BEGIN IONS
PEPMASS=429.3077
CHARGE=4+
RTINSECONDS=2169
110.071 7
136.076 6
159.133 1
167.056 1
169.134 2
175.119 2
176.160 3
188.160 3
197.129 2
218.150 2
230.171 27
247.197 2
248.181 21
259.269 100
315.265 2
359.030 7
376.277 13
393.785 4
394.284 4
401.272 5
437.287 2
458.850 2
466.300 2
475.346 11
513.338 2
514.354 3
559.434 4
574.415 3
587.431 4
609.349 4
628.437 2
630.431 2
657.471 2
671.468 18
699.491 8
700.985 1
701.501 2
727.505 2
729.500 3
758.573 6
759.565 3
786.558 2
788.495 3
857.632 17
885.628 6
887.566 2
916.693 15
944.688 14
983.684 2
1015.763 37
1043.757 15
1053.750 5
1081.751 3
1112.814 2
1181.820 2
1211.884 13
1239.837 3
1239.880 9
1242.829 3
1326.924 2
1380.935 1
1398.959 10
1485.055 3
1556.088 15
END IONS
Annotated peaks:
* 1015.763 = a3
* 230.171 = whole tag
* 671.468 = y4
* 916.693 = a2
* 1043.757 = b3
* 944.688 = b2
* 376.277 = y1
* 1211.884 = a5
* 475.346 = y2
* 1239.880 = b5
* 587.431 = b1
* 559.434 = a1
* 574.415 = y3
Matches:
1) [TMT6plex]-K[TMT6plex]K[TMT6plex]VPVVK[TMT6plex]	secure
Modifications: a TMT 6/10/11-plex tag on the N-terminus, a TMT 6/10/11-plex tag on K1, a TMT 6/10/11-plex tag on K2 and a TMT 6/10/11-plex tag on K7
Elemental formula: C70[13C]16H152N14[15N]4O16
Explained intensity: 38%
Bond coverage: 6 of 6
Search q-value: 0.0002
Source protein: Oxalate decarboxylase OxdD (oxdD, O34767)
Species: Bacillus subtilis
Precursor neutral mass: 1713.202 Da

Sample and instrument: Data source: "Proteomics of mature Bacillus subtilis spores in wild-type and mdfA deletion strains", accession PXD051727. organism=Bacillus subtilis PY79. Spores lysed in 8 M urea, reduced with TCEP, alkylated with chloroacetamide, digested with LysC and trypsin, C18 desalted, TMT10plex labelled, high-pH reversed-phase fractionated into 8 fractions; nano-UPLC C18 with Orbitrap Fusion Lumos HCD data-dependent acquisition. Recorded for this sample: strain: PY79; material: mature spores; extract: high pH reversed-phase peptide fraction; fraction: 8. The digesting enzyme was trypsin.